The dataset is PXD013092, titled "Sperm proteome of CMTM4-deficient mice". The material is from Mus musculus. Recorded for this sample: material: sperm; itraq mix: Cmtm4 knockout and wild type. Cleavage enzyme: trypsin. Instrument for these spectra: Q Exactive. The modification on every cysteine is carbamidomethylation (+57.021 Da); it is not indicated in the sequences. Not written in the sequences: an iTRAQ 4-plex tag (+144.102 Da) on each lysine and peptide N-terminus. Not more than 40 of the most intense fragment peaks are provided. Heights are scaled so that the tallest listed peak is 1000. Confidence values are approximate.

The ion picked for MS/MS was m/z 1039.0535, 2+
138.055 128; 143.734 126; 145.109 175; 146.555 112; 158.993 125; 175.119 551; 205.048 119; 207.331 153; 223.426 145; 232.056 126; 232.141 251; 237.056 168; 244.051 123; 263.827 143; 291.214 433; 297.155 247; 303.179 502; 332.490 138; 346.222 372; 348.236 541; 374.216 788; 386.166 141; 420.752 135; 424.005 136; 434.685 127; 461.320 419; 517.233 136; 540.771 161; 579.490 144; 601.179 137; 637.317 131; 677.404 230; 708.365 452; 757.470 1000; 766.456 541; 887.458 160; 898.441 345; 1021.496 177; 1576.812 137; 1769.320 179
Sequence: SAAPSTLDSSSTAPAQLGK (prob. 90%)
Mods: only the fixed ones
Calculated mass: 2076.0942 Da
Error: -0.9 ppm
Cleavages seen: 8 of 18
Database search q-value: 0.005
Organism: Mus musculus
Precursor neutral mass: 2076.092 Da
Order taken from the database: P4-D8, S9-A13, P14-Q16
Identified fragments: 145.109 whole tag | 232.141 b1 | 291.214 y1 | 297.155 internal PAQ | 303.179 b2 | 346.222 a3 | 348.236 y2 | 374.216 b3 | 461.320 y3 | 757.470 y6 | 887.458 b8